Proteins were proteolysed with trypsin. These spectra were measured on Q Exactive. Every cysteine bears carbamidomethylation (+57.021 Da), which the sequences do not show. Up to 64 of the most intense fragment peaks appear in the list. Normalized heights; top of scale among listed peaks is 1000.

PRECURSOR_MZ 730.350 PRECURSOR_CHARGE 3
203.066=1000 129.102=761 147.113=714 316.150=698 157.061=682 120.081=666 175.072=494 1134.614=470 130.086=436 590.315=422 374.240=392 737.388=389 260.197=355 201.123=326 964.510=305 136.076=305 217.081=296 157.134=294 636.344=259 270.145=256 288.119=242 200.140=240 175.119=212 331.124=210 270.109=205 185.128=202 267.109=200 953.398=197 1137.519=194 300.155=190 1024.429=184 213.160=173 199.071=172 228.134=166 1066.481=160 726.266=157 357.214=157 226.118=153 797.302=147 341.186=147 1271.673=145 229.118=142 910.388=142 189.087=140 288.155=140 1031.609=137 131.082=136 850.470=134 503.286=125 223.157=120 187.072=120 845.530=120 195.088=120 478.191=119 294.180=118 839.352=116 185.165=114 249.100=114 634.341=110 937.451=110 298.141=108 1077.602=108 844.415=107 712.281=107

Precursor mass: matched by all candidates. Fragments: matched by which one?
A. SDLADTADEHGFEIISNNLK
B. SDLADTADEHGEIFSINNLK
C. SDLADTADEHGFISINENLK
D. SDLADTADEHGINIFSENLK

It's D: SDLADTADEHGINIFSENLK.

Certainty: 0.99
Fragment assignments: 120.081 = immonium F; 129.102 = y1-H2O; 130.086 = y1-NH3; 147.113 = y1; 157.134 = int(LA-CO); 175.072 = a2; 185.128 = int(LA); 187.072 = int(AD); 189.087 = int(DT-CO); 195.088 = int(HG); 199.071 = int(DT-H2O); 200.140 = int(IN-CO); 201.123 = int(DL-CO); 203.066 = b2; 217.081 = int(DT); 228.134 = int(IN); 229.118 = int(DL); 249.100 = int(EH-H2O); 260.197 = y2; 267.109 = int(EH); 270.109 = int(ADT-H2O); 288.119 = int(ADT); 288.155 = a3; 298.141 = b3-H2O; 300.155 = int(DLA); 316.150 = b3; 331.124 = int(SEN); 357.214 = y3-NH3; 374.240 = y3; 478.191 = int(FSEN); 503.286 = y4; 590.315 = y5; 636.344 = y11++; 737.388 = y6; 844.415 = y15++; 850.470 = y7; 937.451 = y17++; 964.510 = y8; 1077.602 = y9; 1134.614 = y10; 1271.673 = y11